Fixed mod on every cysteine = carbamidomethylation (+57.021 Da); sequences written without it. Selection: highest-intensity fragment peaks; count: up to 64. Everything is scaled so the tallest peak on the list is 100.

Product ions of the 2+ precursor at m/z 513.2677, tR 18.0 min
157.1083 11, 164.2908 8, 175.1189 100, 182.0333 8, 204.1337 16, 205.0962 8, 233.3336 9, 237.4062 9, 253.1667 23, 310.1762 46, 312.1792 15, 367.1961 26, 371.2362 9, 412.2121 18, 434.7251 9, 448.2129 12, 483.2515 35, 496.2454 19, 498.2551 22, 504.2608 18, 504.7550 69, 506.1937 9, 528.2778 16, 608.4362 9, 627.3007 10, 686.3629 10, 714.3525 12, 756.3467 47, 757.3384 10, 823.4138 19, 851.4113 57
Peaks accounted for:
175.1189,y1
312.1792,y2
498.2551,y3
627.3007,y4
756.3467,y5
528.2778,b4
714.3525,b5
851.4113,b6
157.1083,y1-H2O
448.2129,y6-NH3++
253.1667,b2-NH3
371.2362,a3
686.3629,a5
504.2608,precursor-H2O++
504.7550,precursor-NH3++
Candidates:
* LREEWHR (0.99)
Bond coverage: 5 of 6
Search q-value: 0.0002
Observed mass: 1024.521 Da

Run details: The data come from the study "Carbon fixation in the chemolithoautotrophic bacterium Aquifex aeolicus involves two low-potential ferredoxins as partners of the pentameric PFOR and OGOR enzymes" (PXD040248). Sample source (organism): Aquifex aeolicus. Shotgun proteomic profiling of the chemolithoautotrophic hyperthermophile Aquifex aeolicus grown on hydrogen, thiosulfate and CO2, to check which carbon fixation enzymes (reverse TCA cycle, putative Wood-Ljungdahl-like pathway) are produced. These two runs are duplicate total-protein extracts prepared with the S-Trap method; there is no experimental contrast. Conditions of this sample: strain: VF5; material: cells; medium: SME mineral medium with H2/CO2 and thiosulfate; time: late exponential phase; extract: soluble fraction. The sample was digested using trypsin. Setup: Q Exactive, HCD.